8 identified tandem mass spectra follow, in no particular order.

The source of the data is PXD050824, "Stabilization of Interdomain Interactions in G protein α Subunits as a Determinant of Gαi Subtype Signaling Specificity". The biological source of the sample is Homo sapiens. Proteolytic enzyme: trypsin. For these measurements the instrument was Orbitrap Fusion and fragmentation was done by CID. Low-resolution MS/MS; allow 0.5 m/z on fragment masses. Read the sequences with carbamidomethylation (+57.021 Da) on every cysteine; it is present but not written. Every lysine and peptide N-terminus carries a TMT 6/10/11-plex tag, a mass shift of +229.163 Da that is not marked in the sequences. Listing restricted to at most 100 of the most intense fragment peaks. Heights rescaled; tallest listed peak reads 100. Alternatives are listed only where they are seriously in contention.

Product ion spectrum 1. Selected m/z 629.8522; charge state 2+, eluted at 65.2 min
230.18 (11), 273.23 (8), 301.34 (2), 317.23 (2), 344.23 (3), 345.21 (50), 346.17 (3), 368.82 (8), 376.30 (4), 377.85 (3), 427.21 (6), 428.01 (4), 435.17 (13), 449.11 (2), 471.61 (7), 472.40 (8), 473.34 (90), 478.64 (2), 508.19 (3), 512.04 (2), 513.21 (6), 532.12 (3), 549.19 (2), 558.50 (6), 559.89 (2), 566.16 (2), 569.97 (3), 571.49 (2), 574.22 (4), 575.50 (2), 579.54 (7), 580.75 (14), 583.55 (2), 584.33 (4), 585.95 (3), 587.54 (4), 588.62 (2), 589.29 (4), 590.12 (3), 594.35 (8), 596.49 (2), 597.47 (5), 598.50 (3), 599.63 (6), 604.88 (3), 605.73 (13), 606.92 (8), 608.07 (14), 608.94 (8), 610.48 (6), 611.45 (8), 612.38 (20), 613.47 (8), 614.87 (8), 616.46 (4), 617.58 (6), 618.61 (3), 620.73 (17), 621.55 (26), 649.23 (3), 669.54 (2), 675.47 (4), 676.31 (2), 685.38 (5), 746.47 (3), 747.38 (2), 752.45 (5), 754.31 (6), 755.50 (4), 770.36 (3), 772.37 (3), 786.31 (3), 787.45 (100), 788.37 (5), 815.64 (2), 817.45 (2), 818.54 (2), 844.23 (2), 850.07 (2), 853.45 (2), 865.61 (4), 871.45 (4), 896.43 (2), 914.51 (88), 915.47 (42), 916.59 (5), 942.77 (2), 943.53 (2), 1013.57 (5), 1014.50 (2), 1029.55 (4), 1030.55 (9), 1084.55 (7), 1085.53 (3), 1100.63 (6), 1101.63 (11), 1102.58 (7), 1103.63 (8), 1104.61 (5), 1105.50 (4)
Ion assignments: 345.21 [b1]; 513.21 [b3]; 584.33 [b4]; 620.73 [prec-18(2+)]; 675.47 [y7]; 676.31 [y7 13C]; 685.38 [b5]; 746.47 [y8]; 754.31 [b6-18]; 755.50 [b6-18 13C]; 772.37 [b6]; 817.45 [y9]; 853.45 [b7-18]; 871.45 [b7]; 914.51 [y10]; 915.47 [y10 13C]; 1013.57 [b9]; 1014.50 [b9 13C]; 1084.55 [b10]; 1085.53 [b10 13C]
Top hit: DPAATSVAAAR
Match probability: 0.99
Other possibilities: nothing close
Intensity explained: 30% | Species: Homo sapiens | Order taken from the database: none

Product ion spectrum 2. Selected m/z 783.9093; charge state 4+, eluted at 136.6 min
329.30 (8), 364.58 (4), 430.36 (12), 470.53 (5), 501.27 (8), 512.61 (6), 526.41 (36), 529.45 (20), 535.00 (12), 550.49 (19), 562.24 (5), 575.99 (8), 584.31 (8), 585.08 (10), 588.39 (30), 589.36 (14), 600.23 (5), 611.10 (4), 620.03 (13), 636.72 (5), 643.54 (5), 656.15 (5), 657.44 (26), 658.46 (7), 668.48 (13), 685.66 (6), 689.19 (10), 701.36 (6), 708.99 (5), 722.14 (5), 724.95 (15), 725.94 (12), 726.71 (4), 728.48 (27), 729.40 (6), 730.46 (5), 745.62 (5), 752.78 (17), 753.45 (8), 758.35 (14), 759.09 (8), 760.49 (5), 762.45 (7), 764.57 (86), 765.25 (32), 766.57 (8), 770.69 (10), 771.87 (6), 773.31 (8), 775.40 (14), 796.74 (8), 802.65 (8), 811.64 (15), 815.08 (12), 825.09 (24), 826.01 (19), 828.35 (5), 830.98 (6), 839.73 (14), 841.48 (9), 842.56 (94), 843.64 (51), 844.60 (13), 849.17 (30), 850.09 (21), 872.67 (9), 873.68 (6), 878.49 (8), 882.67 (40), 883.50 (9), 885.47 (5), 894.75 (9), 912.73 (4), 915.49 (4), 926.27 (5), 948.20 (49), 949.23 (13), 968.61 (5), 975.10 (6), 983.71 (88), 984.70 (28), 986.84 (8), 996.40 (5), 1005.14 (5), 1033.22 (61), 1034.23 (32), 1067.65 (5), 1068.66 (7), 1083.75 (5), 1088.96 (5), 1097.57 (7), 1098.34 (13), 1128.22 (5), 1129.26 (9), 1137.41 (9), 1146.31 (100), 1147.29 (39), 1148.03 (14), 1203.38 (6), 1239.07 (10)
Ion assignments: 430.36 [b2]; 501.27 [y4]; 529.45 [b3]; 550.49 [y14(3+)]; 588.39 [y5]; 589.36 [y5 13C]; 657.44 [b4]; 658.46 [b4 13C]; 668.48 [y11(2+)]; 689.19 [y18(3+)]; 701.36 [y6]; 724.95 [y12(2+)]; 728.48 [b5]; 729.40 [b5 13C]; 764.57 [y20(3+)]; 802.65 [y21(3+)]; 825.09 [y14(2+)]; 842.56 [b6]; 843.64 [b6 13C]; 849.17 [b21(3+)]; 878.49 [b22(3+)]; 882.67 [y15(2+)]; 948.20 [y16(2+)]; 983.71 [y17(2+)]; 1033.22 [y18(2+)]; 1067.65 [y9]; 1068.66 [b8]; 1097.57 [y19(2+)]; 1146.31 [y20(2+)]; 1148.03 [b19(2+)]; 1203.38 [y21(2+)]
Top hit: SLVQANPEVAMDSIIHMTQHISPTQR
Match probability: 0.99
Other possibilities: nothing close
Intensity explained: 56% | Species: Homo sapiens | Order taken from the database: S1-L2, S13-I14, H16-M17, T18-Q19, P23-R26

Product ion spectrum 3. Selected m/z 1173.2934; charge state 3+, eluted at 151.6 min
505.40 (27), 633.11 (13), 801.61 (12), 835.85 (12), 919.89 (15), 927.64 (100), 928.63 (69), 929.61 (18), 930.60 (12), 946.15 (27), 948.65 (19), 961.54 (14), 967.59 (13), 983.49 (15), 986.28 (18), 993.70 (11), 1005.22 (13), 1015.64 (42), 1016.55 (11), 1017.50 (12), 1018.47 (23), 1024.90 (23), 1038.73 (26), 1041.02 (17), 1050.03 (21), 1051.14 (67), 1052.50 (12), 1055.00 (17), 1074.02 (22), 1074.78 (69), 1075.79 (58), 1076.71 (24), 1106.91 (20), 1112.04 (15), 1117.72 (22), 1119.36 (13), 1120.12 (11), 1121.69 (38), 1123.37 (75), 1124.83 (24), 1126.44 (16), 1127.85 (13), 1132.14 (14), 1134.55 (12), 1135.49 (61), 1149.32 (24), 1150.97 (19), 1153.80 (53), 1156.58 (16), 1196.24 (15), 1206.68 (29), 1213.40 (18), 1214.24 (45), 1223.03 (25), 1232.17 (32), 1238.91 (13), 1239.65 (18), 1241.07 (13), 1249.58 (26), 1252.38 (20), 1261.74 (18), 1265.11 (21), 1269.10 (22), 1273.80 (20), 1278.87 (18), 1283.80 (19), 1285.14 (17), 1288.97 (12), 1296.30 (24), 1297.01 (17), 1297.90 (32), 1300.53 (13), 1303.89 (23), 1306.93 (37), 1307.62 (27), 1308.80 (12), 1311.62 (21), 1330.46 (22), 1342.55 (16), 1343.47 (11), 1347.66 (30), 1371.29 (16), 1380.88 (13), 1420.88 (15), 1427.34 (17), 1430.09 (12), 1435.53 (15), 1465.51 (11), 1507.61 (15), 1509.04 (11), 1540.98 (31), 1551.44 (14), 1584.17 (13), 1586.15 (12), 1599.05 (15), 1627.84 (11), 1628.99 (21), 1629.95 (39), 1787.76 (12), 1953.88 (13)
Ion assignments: 505.40 [y2]; 927.64 [y6]; 946.15 [y14(2+)]; 1015.64 [b7]; 1016.55 [b7 13C]; 1050.03 [b17(2+)]; 1074.78 [y7]; 1075.79 [y7 13C]; 1106.91 [b18(2+)]; 1223.03 [b20(2+)]; 1252.38 [y20(2+)]; 1306.93 [y9]; 1507.61 [b25(2+)]; 1540.98 [b12]; 1627.84 [b13]
Top hit: MVLQNLSPEADLSPENMITMFPLLVEK
Match probability: 0.90
Other possibilities: nothing close
Intensity explained: 22% | Species: Homo sapiens | Order taken from the database: M1-S7, P8-L12, P14-M17, T19-M20, P22-V25, E26-K27

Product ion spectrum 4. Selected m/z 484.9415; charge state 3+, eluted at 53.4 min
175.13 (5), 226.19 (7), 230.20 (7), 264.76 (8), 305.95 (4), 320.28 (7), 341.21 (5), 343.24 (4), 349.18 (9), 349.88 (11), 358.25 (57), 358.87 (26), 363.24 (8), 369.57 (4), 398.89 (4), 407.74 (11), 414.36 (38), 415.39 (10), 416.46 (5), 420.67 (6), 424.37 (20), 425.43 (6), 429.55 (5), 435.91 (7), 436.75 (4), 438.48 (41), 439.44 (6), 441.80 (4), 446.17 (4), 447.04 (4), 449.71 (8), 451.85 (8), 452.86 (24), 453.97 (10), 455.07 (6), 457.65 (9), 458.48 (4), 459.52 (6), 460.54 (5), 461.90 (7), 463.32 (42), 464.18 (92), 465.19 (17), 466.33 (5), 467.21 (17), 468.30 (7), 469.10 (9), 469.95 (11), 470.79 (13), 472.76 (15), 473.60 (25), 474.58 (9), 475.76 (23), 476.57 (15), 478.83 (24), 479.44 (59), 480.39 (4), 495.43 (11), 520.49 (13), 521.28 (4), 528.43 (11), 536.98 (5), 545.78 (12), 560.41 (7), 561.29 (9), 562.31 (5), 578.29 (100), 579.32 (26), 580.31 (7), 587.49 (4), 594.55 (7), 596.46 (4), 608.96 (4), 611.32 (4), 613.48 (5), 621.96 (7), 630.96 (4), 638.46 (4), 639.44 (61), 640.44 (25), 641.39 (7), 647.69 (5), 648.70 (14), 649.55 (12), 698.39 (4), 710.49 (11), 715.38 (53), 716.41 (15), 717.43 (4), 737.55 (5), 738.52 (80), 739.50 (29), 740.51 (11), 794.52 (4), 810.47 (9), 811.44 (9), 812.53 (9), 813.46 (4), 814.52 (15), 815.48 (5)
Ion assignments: 175.13 [y1]; 343.24 [b1]; 358.25 [y6(2+)]; 363.24 [y3]; 407.74 [y7(2+)]; 414.36 [b2]; 415.39 [b2 13C]; 438.48 [b6(2+)]; 464.18 [y4]; 465.19 [y4 13C]; 495.43 [b7(2+)]; 520.49 [y9(2+)]; 545.78 [b8(2+)]; 561.29 [y5-17]; 578.29 [y5]; 579.32 [y5 13C]; 639.44 [b4]; 640.44 [b4 13C]; 715.38 [y6]; 716.41 [y6 13C]; 738.52 [b5]; 739.50 [b5 13C]; 814.52 [y7]; 815.48 [y7 13C]
Top hit: LAPQVHNTTSR
Match probability: 0.99
Other possibilities: nothing close
Intensity explained: 51% | Species: Homo sapiens | Order taken from the database: P3-Q4, T9-S10

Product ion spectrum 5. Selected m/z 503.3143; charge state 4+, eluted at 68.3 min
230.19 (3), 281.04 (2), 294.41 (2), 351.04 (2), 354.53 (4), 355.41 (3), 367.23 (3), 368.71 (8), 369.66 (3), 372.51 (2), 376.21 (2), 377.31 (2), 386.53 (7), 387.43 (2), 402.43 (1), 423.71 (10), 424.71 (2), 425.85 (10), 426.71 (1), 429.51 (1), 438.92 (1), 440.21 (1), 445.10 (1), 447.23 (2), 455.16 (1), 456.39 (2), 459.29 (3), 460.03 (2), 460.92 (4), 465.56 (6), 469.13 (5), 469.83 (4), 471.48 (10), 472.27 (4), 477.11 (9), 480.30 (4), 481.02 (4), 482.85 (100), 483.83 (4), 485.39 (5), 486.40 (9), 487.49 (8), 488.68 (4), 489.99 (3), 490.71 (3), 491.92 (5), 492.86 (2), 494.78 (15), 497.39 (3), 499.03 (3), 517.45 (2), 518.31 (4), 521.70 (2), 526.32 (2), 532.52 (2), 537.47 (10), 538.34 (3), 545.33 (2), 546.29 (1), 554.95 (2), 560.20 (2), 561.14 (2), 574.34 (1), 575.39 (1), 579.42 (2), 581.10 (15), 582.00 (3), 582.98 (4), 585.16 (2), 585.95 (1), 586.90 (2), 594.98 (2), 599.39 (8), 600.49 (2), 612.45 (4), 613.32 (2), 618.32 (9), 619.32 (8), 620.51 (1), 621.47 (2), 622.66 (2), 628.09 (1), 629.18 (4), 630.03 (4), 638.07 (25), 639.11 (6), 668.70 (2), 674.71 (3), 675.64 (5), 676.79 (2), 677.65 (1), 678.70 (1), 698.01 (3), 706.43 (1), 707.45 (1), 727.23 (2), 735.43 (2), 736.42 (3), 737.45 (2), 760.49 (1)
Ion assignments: 376.21 [y1]; 423.71 [y3(2+)]; 425.85 [b5(2+) or y7(3+)]; 471.48 [y8(3+)]; 486.40 [b2]; 537.47 [y5(2+)]; 581.10 [y6(2+)]; 599.39 [b3]; 600.49 [b3 13C]; 638.07 [y7(2+)]; 736.42 [b4]; 737.45 [b4 13C]
Top hit: QQLHNSNIIKK
Match probability: 0.99
Other possibilities: nothing close
Intensity explained: 22% | Species: Homo sapiens | Order taken from the database: Q1-Q2, N7-I8, I9-K10

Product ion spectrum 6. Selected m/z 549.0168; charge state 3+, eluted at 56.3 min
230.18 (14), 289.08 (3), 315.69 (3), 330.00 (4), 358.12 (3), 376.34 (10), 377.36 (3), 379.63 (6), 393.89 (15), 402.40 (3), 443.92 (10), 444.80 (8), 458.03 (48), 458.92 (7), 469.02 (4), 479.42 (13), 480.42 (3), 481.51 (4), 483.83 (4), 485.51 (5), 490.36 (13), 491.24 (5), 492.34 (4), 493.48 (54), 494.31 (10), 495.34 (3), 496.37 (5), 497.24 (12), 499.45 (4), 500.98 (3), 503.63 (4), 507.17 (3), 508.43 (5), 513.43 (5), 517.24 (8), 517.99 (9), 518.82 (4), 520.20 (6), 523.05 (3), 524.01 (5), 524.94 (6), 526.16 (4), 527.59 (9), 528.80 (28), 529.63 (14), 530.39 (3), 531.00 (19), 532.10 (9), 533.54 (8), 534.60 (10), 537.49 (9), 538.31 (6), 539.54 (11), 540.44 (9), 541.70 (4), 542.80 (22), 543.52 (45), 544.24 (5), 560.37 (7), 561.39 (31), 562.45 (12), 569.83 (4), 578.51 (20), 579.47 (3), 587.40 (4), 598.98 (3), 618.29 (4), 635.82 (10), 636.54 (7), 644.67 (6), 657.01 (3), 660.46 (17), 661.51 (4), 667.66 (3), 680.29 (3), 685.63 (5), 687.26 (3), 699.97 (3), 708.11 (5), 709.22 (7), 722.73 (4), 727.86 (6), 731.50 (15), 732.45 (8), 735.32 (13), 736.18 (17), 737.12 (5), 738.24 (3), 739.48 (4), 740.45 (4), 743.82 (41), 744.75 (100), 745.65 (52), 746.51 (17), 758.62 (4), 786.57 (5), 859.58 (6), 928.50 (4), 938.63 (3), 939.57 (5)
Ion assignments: 376.34 [y1]; 377.36 [y1 13C]; 393.89 [b3(2+)]; 458.03 [b4(2+)]; 490.36 [y2]; 491.24 [y2 13C]; 493.48 [b5(2+)]; 542.80 [b6(2+)]; 561.39 [y3]; 562.45 [y3 13C]; 578.51 [b7(2+)]; 587.40 [b1]; 635.82 [b8(2+)]; 660.46 [y4]; 661.51 [y4 13C]; 731.50 [y5]; 732.45 [y5 13C]; 786.57 [b3]; 859.58 [y6]
Top hit: KAQQAVANK
Match probability: 0.99
Other possibilities: nothing close
Intensity explained: 29% | Species: Homo sapiens | Order taken from the database: A2-Q3

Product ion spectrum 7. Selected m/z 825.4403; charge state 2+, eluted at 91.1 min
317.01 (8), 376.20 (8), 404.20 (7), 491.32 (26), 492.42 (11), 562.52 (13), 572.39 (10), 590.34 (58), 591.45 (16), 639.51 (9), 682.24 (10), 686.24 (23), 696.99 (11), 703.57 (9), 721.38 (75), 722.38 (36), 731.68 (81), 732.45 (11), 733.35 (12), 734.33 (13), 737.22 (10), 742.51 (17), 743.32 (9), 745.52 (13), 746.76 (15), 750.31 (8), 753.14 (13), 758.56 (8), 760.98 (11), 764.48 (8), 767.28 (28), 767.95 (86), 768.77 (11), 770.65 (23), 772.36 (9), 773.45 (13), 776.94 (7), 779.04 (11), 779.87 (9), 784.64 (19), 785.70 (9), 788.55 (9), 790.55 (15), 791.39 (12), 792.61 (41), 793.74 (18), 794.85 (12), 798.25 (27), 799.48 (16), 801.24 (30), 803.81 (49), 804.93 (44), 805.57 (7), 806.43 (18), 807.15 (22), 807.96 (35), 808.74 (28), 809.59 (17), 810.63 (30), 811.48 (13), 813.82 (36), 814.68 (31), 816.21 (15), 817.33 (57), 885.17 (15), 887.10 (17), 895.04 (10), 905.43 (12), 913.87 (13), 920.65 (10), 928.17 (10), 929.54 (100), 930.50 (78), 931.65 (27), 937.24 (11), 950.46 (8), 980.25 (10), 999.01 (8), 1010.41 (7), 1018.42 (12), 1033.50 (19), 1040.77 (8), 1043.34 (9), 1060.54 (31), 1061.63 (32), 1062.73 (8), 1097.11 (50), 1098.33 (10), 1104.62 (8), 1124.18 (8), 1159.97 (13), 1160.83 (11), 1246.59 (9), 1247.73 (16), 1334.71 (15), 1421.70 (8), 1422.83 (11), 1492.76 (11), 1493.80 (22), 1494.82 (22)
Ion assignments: 376.20 [a2]; 404.20 [b2]; 491.32 [b3]; 492.42 [b3 13C]; 572.39 [b4-18]; 590.34 [b4]; 591.45 [b4 13C]; 721.38 [b5]; 722.38 [b5 13C]; 745.52 [y7]; 905.43 [b7]; 929.54 [y9]; 1060.54 [y10]; 1246.59 [y12]
Top hit: SSSVMPSPSTTLAR
Match probability: 0.90
Other possibilities: nothing close
Intensity explained: 20% | Species: Homo sapiens | Order taken from the database: S1-S2, P6-S7, P8-R14

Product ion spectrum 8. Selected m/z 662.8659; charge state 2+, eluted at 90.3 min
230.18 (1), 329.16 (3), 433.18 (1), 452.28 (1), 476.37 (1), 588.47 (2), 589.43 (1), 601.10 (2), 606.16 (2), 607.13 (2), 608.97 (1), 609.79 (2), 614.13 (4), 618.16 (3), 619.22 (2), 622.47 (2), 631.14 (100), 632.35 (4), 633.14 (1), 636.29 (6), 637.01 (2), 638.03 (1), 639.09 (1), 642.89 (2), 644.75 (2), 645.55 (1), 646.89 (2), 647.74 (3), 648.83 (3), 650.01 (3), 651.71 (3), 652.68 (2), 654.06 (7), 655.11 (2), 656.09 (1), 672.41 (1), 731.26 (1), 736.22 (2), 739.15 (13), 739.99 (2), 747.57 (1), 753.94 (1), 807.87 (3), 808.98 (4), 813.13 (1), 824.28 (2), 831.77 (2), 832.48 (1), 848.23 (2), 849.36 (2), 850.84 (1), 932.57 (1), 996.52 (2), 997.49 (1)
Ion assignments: 329.16 [b1]; 631.14 [y5-18]; 996.52 [y8]; 997.49 [y8 13C]
Top hit: VFLSAQM(+15.99)QR
Match probability: 0.90
Other possibilities: nothing close
Intensity explained: 48% | Species: Homo sapiens | Order taken from the database: F2-R9